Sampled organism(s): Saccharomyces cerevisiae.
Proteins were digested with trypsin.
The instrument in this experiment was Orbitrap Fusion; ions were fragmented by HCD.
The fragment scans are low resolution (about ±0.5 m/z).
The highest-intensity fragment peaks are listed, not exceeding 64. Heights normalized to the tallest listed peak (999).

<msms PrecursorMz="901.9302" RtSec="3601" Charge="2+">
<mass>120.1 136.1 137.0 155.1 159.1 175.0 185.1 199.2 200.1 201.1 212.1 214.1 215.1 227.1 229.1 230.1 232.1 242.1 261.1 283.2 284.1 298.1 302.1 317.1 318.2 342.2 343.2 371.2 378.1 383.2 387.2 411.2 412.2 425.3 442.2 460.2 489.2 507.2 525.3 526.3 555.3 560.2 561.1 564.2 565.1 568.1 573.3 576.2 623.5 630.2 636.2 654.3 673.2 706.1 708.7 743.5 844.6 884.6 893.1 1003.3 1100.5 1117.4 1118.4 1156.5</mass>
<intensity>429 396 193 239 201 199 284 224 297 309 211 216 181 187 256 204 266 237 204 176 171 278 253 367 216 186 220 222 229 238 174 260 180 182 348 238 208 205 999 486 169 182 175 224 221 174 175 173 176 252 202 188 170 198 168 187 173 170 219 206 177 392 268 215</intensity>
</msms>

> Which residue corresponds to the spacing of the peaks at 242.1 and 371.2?
gap=129.1; residue=glutamate (E); residue mass=129.0

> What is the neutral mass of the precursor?
Taking the proton mass 1.00728 off the m/z and then multiplying by 2 gives 1801.846 Da.

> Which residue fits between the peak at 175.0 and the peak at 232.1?
The residue mass of glycine (G) is 57.0, which matches the gap of 57.1.

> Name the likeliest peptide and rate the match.
SSGIDLLDFDSQPGESK(+8.01)
Confidence: 0.99

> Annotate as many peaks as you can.
120.1: imm(F)
155.1: y1+
175.0: b2+
214.1: b3-H2O+
232.1: b3+
242.1: y2+
317.1: a4+
371.2: y3+
442.2: b5-H2O+
460.2: b5+
507.2: y5-H2O+
525.3: y5+
555.3: b6-H2O+
573.3: b6+
636.2: y6-NH3+
893.1: precursor-H2O++
1117.4: y10+
1118.4: y10+ iso1

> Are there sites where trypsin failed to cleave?
Zero missed sites.

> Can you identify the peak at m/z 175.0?
For m/z 175.0, the assignment is b2+: the first 2 residues (SS), charge 1+.

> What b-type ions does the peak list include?
b2, b3, b5 and b6.

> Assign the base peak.
At m/z 525.3 the ion is y5+, which denotes the last 5 residues (PGESK), charge 1+.